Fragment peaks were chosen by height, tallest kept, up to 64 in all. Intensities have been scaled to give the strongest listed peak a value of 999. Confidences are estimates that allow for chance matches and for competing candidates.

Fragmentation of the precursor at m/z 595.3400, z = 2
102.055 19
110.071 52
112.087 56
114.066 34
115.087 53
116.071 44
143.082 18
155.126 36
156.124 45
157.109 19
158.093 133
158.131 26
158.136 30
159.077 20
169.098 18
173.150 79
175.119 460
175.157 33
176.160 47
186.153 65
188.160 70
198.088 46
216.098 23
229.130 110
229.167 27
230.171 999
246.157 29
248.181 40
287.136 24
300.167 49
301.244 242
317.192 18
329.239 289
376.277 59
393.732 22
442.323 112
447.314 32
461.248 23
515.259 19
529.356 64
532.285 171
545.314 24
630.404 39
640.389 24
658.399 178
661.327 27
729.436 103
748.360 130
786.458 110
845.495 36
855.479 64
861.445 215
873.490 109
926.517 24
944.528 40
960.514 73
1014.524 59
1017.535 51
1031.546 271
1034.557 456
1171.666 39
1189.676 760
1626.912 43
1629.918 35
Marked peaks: 175.119 y1, 246.157 y2, 317.192 y3, 461.248 y5, 532.285 y6, 661.327 y7, 748.360 y8, 861.445 y9, 329.239 b1, 442.323 b2, 529.356 b3, 658.399 b4, 729.436 b5, 786.458 b6, 873.490 b7, 944.528 b8, 157.109 y1-18, 158.093 y1-17, 229.130 y2-17, 300.167 y3-17, 515.259 y6-17, 640.389 b4-18, 855.479 b7-18, 926.517 b8-18, 301.244 a1, 630.404 a4, 845.495 a7, 1189.676 precursor, 115.087 int. AA-28, 143.082 int. AA, 159.077 int. SA, 198.088 int. AGS-18, 216.098 int. AGS, 287.136 int. AGSA, 102.055 imm. E, 112.087 imm. R-17, 230.171 intact tag
Best candidate: [TMT6plex]-VLSEAGSAAR (secure, 99%)
PTMs: a TMT 6/10/11-plex tag on the N-terminus
Formula: C47[13C]4H89N14[15N]O17
Mass error: -0.9 ppm
Bond coverage: 9 of 9
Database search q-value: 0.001
Protein's organism: Homo sapiens
Observed mass: 1188.665 Da
Residues the ladder does not order: none

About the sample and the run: The analysed material came from Homo sapiens. The protease used was trypsin. Acquisition instrument: Q Exactive HF-X. Peaks come from MaxQuant's processed lists, in which most multiply charged fragments are given as 1+.